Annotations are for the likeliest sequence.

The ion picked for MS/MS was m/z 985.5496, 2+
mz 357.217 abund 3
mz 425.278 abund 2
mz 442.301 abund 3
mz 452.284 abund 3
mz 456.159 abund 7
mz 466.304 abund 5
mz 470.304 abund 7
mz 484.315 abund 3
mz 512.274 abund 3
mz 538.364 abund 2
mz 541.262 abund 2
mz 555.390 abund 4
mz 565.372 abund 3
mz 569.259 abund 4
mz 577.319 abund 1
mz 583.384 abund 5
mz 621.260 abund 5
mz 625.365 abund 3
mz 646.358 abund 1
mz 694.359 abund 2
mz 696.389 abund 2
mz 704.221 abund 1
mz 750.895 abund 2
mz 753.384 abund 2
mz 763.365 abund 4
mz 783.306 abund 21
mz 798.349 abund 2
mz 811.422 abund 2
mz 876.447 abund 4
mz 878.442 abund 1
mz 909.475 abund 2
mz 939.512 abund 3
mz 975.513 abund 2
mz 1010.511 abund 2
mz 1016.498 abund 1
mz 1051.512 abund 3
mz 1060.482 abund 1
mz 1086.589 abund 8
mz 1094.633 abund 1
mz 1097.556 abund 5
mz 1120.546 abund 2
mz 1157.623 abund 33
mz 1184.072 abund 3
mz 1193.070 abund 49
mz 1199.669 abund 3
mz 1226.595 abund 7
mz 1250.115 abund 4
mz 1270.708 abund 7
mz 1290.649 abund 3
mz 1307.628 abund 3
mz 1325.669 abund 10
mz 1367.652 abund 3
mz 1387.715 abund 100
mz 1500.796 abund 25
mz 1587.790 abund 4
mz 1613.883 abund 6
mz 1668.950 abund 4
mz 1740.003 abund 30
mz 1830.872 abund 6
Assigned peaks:
b4 357.217
internal LLPT 425.278
a5 442.301
b5-H2O 452.284
b5 470.304
internal PTDVV 512.274
a6 555.390
b6-H2O 565.372
b6 583.384
y13^2 694.359
y14^2 750.895
y7 763.365
y8 876.447
y9 975.513
b11 1094.633
y12 1290.649
y13 1387.715
y14 1500.796
y15 1613.883
b16 1668.950
b17 1740.003
Possible identities:
1. GVSLLLPTDVVIADKFAPD [99%]
PTMs: none; Molecular formula: C91H148N20O28; Cleavages seen: 9 of 18; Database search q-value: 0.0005; Neutral mass: 1969.085 Da; Specificity: one end was not made by the enzyme; Order not shown by the fragments: G1-L4, T8-V10, A13-F16, P18-D19

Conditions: In terms of species, the sample is from Arabidopsis thaliana. Sample conditions: material: rosette leaf, StrepTactin affinity eluate. Proteins were subjected to digestion with trypsin. The experiment used Q Exactive as its mass spectrometer.